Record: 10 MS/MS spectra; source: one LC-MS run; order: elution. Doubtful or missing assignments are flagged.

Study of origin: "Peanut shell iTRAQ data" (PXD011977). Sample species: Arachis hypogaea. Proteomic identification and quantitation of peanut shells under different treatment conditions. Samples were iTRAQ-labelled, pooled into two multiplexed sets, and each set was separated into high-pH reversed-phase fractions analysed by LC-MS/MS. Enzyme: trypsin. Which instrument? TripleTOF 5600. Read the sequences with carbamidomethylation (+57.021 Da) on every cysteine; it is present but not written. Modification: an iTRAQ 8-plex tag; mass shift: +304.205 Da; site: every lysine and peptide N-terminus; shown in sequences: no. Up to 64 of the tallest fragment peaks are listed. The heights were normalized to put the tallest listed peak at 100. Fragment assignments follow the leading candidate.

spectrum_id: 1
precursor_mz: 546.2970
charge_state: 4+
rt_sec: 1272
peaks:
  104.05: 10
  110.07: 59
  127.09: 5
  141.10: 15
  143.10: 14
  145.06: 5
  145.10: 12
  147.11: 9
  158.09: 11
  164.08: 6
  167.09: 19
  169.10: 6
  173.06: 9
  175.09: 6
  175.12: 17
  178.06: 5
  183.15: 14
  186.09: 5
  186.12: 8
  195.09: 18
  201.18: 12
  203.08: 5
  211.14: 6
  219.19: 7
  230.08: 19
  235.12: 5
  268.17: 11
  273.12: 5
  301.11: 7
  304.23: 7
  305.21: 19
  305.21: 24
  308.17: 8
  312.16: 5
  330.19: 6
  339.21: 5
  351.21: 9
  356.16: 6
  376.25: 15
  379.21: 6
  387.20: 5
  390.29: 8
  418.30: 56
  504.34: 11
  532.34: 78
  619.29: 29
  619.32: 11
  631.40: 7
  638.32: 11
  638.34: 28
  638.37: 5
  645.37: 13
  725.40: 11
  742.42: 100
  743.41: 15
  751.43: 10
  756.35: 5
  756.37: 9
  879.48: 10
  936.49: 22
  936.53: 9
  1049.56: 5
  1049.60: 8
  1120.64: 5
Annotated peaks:
| m/z | ion |
|---|---|
| 175.12 | y1 +R |
| 645.37 | y7 |
| 742.42 | y8 +P |
| 879.48 | y9 +H |
| 936.49 | y10 +G |
| 1049.60 | y11 +L |
| 1120.64 | y12 +A |
| 418.30 | b1 +I |
| 532.34 | b2 +N |
| 631.40 | b3 +V |
| 158.09 | y1-NH3 |
| 387.20 | y4-NH3 |
| 725.40 | y8-NH3 |
| 390.29 | a1 |
| 504.34 | a2 |
| 145.06 | int. N[+0.9840]G-CO |
| 167.09 | int. GH-CO |
| 173.06 | int. N[+0.9840]G |
| 183.15 | int. PL-CO |
| 186.09 | int. GGA |
| 195.09 | int. GH |
| 203.08 | int. AM |
| 211.14 | int. PL |
| 230.08 | int. N[+0.9840]GG |
| 235.12 | int. HP |
| 268.17 | int. PLG |
| 301.11 | int. N[+0.9840]GGA |
| 308.17 | int. LGH |
| 104.05 | imm. M |
| 110.07 | imm. H |
| 305.21 | intact tag |
Candidate: INVN[+0.9840]GGAMALGHPLGATGAR
Estimated confidence: probable, 85%
Lower-ranked matches: -

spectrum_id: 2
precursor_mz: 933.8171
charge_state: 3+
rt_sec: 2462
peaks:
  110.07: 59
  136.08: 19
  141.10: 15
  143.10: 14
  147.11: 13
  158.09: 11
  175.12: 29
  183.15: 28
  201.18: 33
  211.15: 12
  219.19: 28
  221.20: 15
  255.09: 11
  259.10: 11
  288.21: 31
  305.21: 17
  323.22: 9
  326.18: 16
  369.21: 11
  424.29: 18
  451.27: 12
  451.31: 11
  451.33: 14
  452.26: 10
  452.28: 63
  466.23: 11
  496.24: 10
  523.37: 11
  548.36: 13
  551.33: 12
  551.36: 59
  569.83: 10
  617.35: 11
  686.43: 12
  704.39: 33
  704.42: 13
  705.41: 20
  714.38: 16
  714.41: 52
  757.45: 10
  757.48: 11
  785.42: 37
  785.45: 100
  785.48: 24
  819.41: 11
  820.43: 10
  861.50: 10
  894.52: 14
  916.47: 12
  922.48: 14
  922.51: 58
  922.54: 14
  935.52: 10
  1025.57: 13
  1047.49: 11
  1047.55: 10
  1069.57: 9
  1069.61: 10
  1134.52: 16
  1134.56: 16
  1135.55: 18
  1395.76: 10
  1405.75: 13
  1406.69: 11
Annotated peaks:
| m/z | ion |
|---|---|
| 175.12 | y1 +R |
| 288.21 | y2 +I |
| 617.35 | y5 +SIE |
| 704.39 | y6 +S |
| 819.41 | y7 +N[+0.9840] |
| 1047.49 | y9 +NN |
| 1134.52 | y10 +S |
| 452.28 | b1 +F |
| 551.36 | b2 +V |
| 714.41 | b3 +Y |
| 785.45 | b4 +A |
| 922.51 | b5 +H |
| 1069.57 | b6 +F |
| 158.09 | y1-NH3 |
| 424.29 | a1 |
| 686.43 | a3 |
| 757.45 | a4 |
| 110.07 | imm. H |
| 136.08 | imm. Y |
Candidate: FVYAHFPINASISNNN[+0.9840]SSIEIR isolated at M+1
Estimated confidence: possible, 40%
Lower-ranked matches: FVYAHFPIN[+0.9840]ASISNNN[+0.9840]SSIEIR [unlikely, 30%]
The extra dalton could be deamidation or an isotope peak.

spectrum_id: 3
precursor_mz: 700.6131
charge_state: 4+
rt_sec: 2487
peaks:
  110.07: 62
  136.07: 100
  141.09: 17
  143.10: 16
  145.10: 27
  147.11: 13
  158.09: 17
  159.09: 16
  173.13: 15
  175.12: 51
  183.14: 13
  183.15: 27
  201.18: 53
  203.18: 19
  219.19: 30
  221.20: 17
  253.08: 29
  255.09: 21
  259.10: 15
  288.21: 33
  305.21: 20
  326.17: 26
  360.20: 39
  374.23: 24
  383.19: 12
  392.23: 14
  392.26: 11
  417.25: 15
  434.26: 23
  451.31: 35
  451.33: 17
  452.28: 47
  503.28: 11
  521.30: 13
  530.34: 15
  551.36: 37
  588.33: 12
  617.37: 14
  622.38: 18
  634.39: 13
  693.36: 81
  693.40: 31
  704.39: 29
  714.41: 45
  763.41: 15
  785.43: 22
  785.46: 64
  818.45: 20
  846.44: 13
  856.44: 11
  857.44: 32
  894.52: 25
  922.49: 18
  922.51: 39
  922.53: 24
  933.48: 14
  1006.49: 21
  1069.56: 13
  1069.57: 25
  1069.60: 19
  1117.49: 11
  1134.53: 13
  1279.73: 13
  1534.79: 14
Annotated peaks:
| m/z | ion |
|---|---|
| 175.12 | y1 +R |
| 288.21 | y2 +I |
| 417.25 | y3 +E |
| 530.34 | y4 +I |
| 617.37 | y5 +S |
| 704.39 | y6 +S |
| 818.45 | y7 +N |
| 933.48 | y8 +N[+0.9840] |
| 1134.53 | y10 +SN |
| 452.28 | b1 +F |
| 551.36 | b2 +V |
| 714.41 | b3 +Y |
| 785.46 | b4 +A |
| 922.51 | b5 +H |
| 1069.57 | b6 +F |
| 1279.73 | b8 +PI |
| 158.09 | y1-NH3 |
| 1117.49 | y10-NH3 |
| 857.44 | y16-NH3 2+ |
| 1534.79 | b11-H2O |
| 894.52 | a5 |
| 326.17 | int. PIN[+0.9840] |
| 110.07 | imm. H |
| 136.07 | imm. Y |
| 305.21 | intact tag |
Candidate: FVYAHFPIN[+0.9840]ASISNN[+0.9840]NSSIEIR
Estimated confidence: possible, 60%
Lower-ranked matches: FVYAHFPIN[+0.9840]ASISNNN[+0.9840]SSIEIR [unlikely, 10%]; FVYAHFPINASISN[+0.9840]N[+0.9840]NSSIEIR [unlikely, 10%]; FVYAHFPINASISNNN[+0.9840]SSIEIR isolated at M+1 [unlikely, 10%]

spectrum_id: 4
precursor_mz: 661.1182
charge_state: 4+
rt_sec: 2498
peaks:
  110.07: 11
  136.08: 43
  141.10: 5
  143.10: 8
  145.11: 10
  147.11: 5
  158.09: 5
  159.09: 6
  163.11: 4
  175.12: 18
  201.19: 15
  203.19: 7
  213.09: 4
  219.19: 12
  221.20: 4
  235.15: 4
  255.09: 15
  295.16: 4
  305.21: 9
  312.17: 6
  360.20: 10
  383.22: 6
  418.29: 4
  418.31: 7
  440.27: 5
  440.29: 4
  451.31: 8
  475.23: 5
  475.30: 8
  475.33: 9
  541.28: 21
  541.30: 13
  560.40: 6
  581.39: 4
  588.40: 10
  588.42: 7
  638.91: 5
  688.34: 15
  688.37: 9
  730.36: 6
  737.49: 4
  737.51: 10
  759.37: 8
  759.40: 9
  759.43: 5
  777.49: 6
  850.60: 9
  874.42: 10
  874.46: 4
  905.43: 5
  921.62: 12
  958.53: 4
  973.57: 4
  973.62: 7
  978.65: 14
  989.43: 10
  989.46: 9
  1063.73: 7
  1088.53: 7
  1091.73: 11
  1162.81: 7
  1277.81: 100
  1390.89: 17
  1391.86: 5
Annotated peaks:
| m/z | ion |
|---|---|
| 175.12 | y1 +R |
| 312.17 | y2 +H |
| 383.22 | y3 +A |
| 541.28 | y5 +GT |
| 688.34 | y6 +F |
| 759.40 | y7 +A |
| 874.42 | y8 +D |
| 989.43 | y9 +N[+0.9840] |
| 1088.53 | y10 +V |
| 737.51 | b1 +K |
| 850.60 | b2 +L |
| 921.62 | b3 +A |
| 978.65 | b4 +G |
| 1091.73 | b5 +L |
| 1277.81 | b7 +AD |
| 1390.89 | b8 +L |
| 777.49 | b9 2+ +Y |
| 158.09 | y1-NH3 |
| 110.07 | imm. H |
| 136.08 | imm. Y |
| 305.21 | intact tag |
Candidate: KLAGLADLYVN[+0.9840]DAFGTAHR
Estimated confidence: confident, 98%
Lower-ranked matches: -

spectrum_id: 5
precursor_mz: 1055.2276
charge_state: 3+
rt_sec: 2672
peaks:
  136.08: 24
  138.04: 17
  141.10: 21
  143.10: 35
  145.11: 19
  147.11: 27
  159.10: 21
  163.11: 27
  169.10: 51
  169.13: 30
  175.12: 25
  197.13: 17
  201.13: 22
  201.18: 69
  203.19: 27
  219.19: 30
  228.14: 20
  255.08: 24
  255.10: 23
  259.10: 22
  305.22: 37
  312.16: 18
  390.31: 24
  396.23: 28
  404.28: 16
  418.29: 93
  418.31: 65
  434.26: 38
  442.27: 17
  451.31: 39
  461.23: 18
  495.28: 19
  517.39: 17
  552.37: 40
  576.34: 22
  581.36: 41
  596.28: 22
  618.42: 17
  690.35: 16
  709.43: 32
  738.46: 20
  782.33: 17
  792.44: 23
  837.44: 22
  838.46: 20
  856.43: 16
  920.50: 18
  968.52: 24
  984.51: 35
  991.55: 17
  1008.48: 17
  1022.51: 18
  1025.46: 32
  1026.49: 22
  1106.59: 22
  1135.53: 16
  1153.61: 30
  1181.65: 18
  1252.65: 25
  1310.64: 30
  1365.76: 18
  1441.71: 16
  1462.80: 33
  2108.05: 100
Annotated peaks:
| m/z | ion |
|---|---|
| 552.37 | y2 +TK |
| 738.46 | y4 +SV |
| 968.52 | y6 +N[+0.9840]D |
| 1181.65 | y8 +NV |
| 1365.76 | y10 +AI |
| 1462.80 | y11 +P |
| 418.29 | b1 +L |
| 581.36 | b2 +Y |
| 709.43 | b3 +Q |
| 984.51 | b5 +M[+15.9949]Q |
| 1441.71 | b10 |
| 991.55 | b6-CH4SO |
| 1310.64 | b9-H2O |
| 390.31 | a1 |
| 136.08 | imm. Y |
Candidate: LYQM[+15.9949]QAN[+0.9840]GTLLFPAINVN[+0.9840]DSVTK
Estimated confidence: probable, 90%
Lower-ranked matches: -

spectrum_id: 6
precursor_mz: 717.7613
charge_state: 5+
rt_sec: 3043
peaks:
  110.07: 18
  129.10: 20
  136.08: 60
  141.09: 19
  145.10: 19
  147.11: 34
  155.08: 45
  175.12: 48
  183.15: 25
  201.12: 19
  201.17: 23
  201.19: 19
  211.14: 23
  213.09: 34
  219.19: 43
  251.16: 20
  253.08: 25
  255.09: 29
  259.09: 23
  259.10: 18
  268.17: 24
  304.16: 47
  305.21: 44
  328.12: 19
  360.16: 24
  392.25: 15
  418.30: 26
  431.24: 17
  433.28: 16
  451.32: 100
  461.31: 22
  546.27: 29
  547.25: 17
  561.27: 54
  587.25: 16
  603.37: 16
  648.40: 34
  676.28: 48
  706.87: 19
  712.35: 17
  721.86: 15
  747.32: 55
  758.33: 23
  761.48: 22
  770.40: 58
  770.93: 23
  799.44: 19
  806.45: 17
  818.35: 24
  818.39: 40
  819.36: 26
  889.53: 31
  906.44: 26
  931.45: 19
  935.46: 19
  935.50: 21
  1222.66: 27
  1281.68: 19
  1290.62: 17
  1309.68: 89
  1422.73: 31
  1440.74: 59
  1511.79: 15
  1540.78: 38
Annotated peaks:
| m/z | ion |
|---|---|
| 175.12 | y1 +R |
| 304.16 | y2 +E |
| 561.27 | y4 +QE |
| 676.28 | y5 +N[+0.9840] |
| 747.32 | y6 +A |
| 818.35 | y7 +A |
| 931.45 | y8 +I |
| 433.28 | b1 +Q |
| 1222.66 | b7 |
| 1309.68 | b8 +S |
| 1440.74 | b9 +M |
| 770.40 | b10 2+ +V |
| 1422.73 | b9-H2O |
| 712.35 | b9-NH3 2+ |
| 360.16 | int. PDF |
| 136.08 | imm. Y |
| 305.21 | intact tag |
Candidate: QLRPYMESMVPLPGIYDPDFIAAN[+0.9840]QEER
Estimated confidence: probable, 85%
Lower-ranked matches: -

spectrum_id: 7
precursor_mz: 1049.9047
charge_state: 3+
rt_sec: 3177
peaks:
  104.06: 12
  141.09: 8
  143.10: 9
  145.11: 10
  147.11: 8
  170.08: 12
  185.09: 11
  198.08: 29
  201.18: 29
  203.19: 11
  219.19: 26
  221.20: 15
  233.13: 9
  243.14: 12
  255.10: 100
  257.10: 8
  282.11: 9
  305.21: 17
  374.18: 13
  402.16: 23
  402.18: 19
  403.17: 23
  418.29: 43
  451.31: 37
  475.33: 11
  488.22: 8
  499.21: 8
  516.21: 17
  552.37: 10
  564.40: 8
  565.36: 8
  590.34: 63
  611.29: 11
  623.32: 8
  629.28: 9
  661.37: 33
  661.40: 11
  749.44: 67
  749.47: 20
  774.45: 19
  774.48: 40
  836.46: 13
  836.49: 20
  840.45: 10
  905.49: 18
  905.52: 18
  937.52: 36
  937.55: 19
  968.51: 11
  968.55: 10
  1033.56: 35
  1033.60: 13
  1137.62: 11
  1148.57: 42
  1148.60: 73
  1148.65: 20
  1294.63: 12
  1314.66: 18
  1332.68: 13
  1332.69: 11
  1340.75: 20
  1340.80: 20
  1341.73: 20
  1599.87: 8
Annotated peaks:
| m/z | ion |
|---|---|
| 451.31 | y1 +K |
| 552.37 | y2 +T |
| 968.55 | y15 2+ |
| 418.29 | b1 +L |
| 840.45 | b4 +YQM |
| 968.51 | b5 +Q |
| 836.46 | y5-NH3 |
| 1294.63 | b9-H2O |
| 305.21 | intact tag |
Candidate: LYQMQAN[+0.9840]GTLLFPAINVNDSVTK isolated at M+1
Estimated confidence: unlikely, 35%
Lower-ranked matches: LYQMQAN[+0.9840]GTLLFPAIN[+0.9840]VNDSVTK [unlikely, 10%]

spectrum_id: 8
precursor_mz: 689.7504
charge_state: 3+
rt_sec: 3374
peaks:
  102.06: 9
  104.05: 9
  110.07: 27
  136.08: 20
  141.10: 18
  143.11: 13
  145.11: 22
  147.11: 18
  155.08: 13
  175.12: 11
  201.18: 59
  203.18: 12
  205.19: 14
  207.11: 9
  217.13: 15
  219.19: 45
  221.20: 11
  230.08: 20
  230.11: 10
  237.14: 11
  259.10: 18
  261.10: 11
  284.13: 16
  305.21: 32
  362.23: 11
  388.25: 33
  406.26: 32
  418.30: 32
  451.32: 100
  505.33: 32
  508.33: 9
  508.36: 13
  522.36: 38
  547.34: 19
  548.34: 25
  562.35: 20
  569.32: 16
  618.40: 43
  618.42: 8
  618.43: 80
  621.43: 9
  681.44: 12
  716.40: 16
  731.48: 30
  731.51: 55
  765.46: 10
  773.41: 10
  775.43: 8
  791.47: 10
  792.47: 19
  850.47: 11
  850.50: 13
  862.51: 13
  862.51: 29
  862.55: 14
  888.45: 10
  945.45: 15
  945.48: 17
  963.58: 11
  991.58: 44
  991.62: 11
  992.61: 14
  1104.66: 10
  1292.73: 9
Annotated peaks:
| m/z | ion |
|---|---|
| 451.32 | y1 +K |
| 522.36 | y2 +A |
| 621.43 | y3 +V |
| 850.50 | y5 +N[+0.9840]N |
| 963.58 | y6 +I |
| 406.26 | b1 +T |
| 505.33 | b2 +V |
| 618.42 | b3 +L |
| 731.51 | b4 +I |
| 862.55 | b5 +M |
| 991.58 | b6 +E |
| 1104.66 | b7 +L |
| 102.06 | imm. E |
| 104.05 | imm. M |
| 305.21 | intact tag |
Candidate: TVLIMELIN[+0.9840]NVAK
Estimated confidence: possible, 55%
Lower-ranked matches: TVLIMELINN[+0.9840]VAK [possible, 45%]
Localization is not certain.

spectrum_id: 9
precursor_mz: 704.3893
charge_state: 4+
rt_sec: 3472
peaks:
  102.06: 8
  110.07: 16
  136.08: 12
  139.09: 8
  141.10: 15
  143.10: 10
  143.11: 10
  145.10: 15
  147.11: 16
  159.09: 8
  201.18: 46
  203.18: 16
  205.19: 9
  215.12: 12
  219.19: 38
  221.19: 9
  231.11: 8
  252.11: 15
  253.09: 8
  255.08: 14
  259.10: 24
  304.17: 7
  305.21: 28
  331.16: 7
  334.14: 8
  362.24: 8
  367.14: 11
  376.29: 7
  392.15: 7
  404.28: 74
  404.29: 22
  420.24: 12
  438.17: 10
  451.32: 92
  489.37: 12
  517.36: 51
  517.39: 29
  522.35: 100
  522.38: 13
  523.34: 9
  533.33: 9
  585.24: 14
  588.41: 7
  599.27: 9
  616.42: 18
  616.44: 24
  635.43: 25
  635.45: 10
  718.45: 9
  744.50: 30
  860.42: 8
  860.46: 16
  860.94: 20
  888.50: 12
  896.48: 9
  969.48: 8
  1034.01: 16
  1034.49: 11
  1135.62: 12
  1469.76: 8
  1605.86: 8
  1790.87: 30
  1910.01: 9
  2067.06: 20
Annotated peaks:
| m/z | ion |
|---|---|
| 451.32 | y1 +K |
| 522.35 | y2 +A |
| 635.43 | y3 +L |
| 404.28 | b1 +V |
| 517.36 | b2 +L |
| 616.44 | b3 +V |
| 744.50 | b4 +Q |
| 1135.62 | b7 +FED |
| 860.42 | b12 2+ |
| 1790.87 | b13 +A |
| 969.48 | b14 2+ +F |
| 1034.01 | b15 2+ +E |
| 376.29 | a1 |
| 489.37 | a2 |
| 252.11 | int. HN |
| 367.14 | int. N[+0.9840]HN |
| 438.17 | int. AN[+0.9840]HN |
| 110.07 | imm. H |
| 305.21 | intact tag |
Candidate: VLVQFEDFAN[+0.9840]HNAFELLAK
Estimated confidence: possible, 50%
Lower-ranked matches: VLVQFEDFANHN[+0.9840]AFELLAK [possible, 45%]
Localization is not certain.

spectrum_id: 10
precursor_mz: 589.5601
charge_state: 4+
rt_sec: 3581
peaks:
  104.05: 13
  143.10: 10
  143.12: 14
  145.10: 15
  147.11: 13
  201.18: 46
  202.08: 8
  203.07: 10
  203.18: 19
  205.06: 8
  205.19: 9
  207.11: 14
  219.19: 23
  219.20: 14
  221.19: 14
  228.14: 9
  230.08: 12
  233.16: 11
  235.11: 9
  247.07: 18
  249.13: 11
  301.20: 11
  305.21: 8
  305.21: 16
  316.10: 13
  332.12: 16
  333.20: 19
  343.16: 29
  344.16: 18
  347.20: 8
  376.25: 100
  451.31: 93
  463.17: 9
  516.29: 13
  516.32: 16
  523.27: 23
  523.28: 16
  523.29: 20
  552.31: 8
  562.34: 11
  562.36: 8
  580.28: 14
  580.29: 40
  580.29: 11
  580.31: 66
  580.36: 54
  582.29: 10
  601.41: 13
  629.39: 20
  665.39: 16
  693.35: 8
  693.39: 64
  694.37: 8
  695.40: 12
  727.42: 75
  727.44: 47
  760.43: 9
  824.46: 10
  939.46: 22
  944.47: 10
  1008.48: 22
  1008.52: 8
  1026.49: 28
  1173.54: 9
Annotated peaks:
| m/z | ion |
|---|---|
| 451.31 | y1 +K |
| 580.36 | y2 +E |
| 727.42 | y3 +F |
| 376.25 | b1 +A |
| 523.28 | b2 +M[+15.9949] |
| 580.31 | b3 +G |
| 693.39 | b4 +I |
| 939.46 | b6 +MN[+0.9840] |
| 1026.49 | b7 +S |
| 1173.54 | b8 +F |
| 562.36 | y2-H2O |
| 629.39 | b4-CH4SO |
| 760.43 | b5-CH4SO |
| 1008.48 | b7-H2O |
| 552.31 | a3 |
| 665.39 | a4 |
| 203.07 | int. N[+0.9840]S |
| 205.06 | int. M[+15.9949]G |
| 228.14 | int. IN |
| 247.07 | int. MN[+0.9840] |
| 104.05 | imm. M |
| 305.21 | intact tag |
Candidate: AM[+15.9949]GIMN[+0.9840]SFINDIFEK
Estimated confidence: confident, 98%
Lower-ranked matches: -